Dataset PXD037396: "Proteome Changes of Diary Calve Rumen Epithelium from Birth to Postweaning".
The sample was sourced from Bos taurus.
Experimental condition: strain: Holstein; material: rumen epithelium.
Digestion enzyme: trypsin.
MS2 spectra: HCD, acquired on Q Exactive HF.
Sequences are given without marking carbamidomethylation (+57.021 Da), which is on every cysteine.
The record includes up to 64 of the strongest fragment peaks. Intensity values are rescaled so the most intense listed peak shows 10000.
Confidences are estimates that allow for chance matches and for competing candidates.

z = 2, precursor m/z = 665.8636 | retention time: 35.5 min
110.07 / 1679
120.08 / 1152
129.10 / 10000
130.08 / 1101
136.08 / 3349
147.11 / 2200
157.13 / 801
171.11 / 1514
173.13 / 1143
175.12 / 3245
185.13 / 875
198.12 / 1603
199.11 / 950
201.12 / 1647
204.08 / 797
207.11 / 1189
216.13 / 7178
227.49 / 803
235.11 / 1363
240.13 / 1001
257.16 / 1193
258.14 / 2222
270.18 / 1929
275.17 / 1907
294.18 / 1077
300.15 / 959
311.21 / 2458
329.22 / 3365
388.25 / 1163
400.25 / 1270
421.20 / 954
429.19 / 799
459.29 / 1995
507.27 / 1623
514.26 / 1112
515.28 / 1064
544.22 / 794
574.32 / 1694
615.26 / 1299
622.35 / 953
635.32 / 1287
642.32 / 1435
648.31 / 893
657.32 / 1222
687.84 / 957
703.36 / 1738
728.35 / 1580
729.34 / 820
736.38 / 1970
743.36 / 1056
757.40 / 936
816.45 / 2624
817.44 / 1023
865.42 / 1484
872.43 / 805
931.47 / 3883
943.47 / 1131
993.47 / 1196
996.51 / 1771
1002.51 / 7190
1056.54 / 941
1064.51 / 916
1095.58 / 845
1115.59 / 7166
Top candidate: SKLADLEDALQK
Est. probability: 99%
Modified residues: none | Elemental formula: C57H99N15O21 | Calculated mass: 1329.7140 Da | Error: -1.0 ppm | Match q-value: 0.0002 | Neutral mass: 1329.713 Da
Peak identities: 147.11 = y1, 275.17 = y2, 388.25 = y3, 459.29 = y4, 574.32 = y5, 703.36 = y6, 816.45 = y7, 931.47 = y8, 1002.51 = y9, 1115.59 = y10, 622.35 = y11^2, 216.13 = b2, 329.22 = b3, 400.25 = b4, 515.28 = b5, 757.40 = b7, 872.43 = b8, 943.47 = b9, 1056.54 = b10, 129.10 = y1-18, 130.08 = y1-17, 257.16 = y2-18, 258.14 = y2-17, 198.12 = b2-18, 199.11 = b2-17, 311.21 = b3-18, 157.13 = int(LA-28), 185.13 = int(LA), 300.15 = int(LAD), 429.19 = int(ADLE)
Further peaks fit a co-eluting peptide: RLQEDKEQMAQQLAQETQGFQR/4 at m/z 666.33, with 175.12 = y1, 507.27 = y4, 635.32 = y5, 642.32 = b5, 736.38 = y6, 865.42 = y7, 993.47 = y8, 1064.51 = y9